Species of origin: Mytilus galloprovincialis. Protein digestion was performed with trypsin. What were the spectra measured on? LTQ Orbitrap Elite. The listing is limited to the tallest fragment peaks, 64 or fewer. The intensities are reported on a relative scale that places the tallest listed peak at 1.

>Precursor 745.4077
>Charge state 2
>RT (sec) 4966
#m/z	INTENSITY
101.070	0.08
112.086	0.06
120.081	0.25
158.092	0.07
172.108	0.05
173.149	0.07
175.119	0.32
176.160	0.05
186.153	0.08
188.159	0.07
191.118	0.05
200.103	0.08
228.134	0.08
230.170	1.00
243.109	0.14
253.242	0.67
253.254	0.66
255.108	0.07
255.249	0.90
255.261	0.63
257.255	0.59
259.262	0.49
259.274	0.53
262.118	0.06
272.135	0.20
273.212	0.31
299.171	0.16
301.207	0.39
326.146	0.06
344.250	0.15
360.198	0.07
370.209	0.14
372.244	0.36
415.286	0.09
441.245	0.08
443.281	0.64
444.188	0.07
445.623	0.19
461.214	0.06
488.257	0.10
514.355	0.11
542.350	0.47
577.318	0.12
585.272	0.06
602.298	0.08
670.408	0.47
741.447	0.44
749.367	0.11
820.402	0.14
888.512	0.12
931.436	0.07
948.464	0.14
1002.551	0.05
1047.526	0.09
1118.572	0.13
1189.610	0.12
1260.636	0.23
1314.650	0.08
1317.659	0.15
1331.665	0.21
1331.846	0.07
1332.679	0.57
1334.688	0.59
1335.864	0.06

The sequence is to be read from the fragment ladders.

The precursor ion at m/z 745.4077 carries charge 2+, so its neutral mass is 1488.801 Da.

y ladder from the C-terminus, baseline water + proton = 19.018:
y1 175.119: +156.101 = R
y3 360.198: +185.079 = a gap (could be A + N, or G + Q, in either order)
y4 488.257: +128.059 = Q
y5 602.298: +114.041 = N
y6 749.367: +147.069 = F
y7 820.402: +71.035 = A
y8 948.464: +128.062 = Q
y9 1047.526: +99.062 = V
y10 1118.572: +71.046 = A
y11 1189.610: +71.038 = A
Step from the final y ion to the whole peptide (MH+): 300.20 = A with the terminal +229.16

Reading from the N-terminal end, the b series starts at a proton (1.007):
b1 301.207: +300.200 = A with the terminal +229.16
b2 372.244: +71.037 = A
b3 443.281: +71.037 = A
b4 542.350: +99.069 = V
b5 670.408: +128.058 = Q
b6 741.447: +71.039 = A
b7 888.512: +147.065 = F
b8 1002.551: +114.039 = N

Partial sequence: (tmt)-AAAVQAFNQ[185.079]R.

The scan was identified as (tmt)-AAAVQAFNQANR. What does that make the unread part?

185.079 = AN (calculated 185.080)
The whole peptide comes to 1488.800 Da, against 1488.801 measured.

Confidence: very high
Ions assigned:
y1+	175.119
y3+	360.198
y4+	488.257
y5+	602.298
y6+	749.367
y7+	820.402
y8+	948.464
y9+	1047.526
y10+	1118.572
y11+	1189.610
b1+	301.207
b2+	372.244
b3+	443.281
b4+	542.350
b5+	670.408
b6+	741.447
b7+	888.512
b8+	1002.551
y1-NH3+	158.092
y2-NH3+	272.135
y5-NH3+	585.272
y8-NH3+	931.436
a1+	273.212
a2+	344.250
a3+	415.286
a4+	514.355
int AVQ	299.171
int AAVQ	370.209
int QAFN	461.214
Q immonium	101.070
R-NH3 immonium	112.086
F immonium	120.081
tag ion	230.170